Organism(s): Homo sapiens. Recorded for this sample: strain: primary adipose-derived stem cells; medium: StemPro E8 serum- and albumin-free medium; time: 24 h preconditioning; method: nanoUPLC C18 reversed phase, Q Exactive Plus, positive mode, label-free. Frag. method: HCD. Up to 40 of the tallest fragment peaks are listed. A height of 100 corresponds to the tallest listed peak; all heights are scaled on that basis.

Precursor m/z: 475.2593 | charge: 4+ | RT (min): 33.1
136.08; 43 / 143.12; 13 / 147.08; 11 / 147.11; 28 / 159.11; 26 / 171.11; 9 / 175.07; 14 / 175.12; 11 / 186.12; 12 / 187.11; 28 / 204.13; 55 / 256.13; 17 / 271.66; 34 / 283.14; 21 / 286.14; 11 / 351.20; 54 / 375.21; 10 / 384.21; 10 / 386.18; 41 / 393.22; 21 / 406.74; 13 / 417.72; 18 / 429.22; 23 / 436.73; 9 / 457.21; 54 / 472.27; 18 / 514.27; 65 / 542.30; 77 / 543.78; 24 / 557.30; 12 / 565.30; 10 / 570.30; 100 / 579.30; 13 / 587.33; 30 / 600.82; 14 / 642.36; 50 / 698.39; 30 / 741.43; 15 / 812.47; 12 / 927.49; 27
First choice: GGRDALKSSVDAVKYFGK (prob. 0.99)
Calculated monoisotopic mass: 1897.0058 Da
Mass error: +1.2 ppm
Explained intensity: 82%
Backbone bonds with an ion: 14 of 17
Protein's organism: Homo sapiens
Observed mass: 1897.008 Da
Order not fixed by the main ion series: G1-D4
Ions assigned: b6 = 570.30, a6 = 542.30, y4 = 514.27, y2 = 204.13, b5 = 457.21, y3 = 351.20, y5 = 642.36, imm Y = 136.08, b4 = 386.18, b7 = 698.39, y2-17 = 187.11, y1 = 147.11, y8 = 927.49, b11^2 = 543.78, a5 = 429.22, b8^2 = 393.22, y6 = 741.43, internal SS = 175.07, y11^2 = 600.82, b12^2 = 579.30, internal AV-28 = 143.12, y7^2 = 406.74, y2-18 = 186.12, y7 = 812.47, y10^2 = 557.30, internal SS-28 = 147.08, internal VDA = 286.14, b8-18^2 = 384.21, internal AV = 171.11, b9^2 = 436.73